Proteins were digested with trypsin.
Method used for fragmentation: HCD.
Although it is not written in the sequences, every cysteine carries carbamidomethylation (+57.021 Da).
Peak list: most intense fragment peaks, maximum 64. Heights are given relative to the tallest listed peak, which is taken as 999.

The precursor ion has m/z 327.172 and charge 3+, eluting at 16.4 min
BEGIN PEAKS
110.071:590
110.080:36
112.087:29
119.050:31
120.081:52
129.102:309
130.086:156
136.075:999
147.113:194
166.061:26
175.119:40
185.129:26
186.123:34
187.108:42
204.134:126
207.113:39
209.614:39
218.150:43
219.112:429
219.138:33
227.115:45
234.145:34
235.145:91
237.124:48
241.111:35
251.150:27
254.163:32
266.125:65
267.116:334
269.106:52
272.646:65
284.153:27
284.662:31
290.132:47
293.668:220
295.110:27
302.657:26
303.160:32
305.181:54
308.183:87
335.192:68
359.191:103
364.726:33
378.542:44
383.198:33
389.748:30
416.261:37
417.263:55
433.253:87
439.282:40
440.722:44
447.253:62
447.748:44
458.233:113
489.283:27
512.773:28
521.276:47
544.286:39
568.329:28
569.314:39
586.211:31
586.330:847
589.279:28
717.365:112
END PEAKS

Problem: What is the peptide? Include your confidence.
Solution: VYMPREGK
Confidence: near certain

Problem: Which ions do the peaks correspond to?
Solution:
112.087 → R-NH3 immonium
129.102 → y1-H2O+
130.086 → y1-NH3+
136.075 → Y immonium
147.113 → y1+
186.123 → y2-H2O+
187.108 → y2-NH3+
204.134 → y2+
235.145 → a2+
254.163 → int(PR)
267.116 → int(YM-CO)
284.662 → y5-H2O++
293.668 → y5++
295.110 → int(YM)
359.191 → y6++
440.722 → y7++
489.283 → y4+
568.329 → y5-H2O+
586.330 → y5+
717.365 → y6+

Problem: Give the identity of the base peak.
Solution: Peak at m/z 136.075, assigned Y immonium: the immonium ion of tyrosine.

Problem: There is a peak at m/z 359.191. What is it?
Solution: m/z 359.191 corresponds to y6++, i.e. the last 6 residues (MPREGK), charge 2+.

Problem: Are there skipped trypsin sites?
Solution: The number of missed sites is 1: after R5.

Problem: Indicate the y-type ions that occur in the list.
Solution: y1, y2, y4, y5, y6 and y7.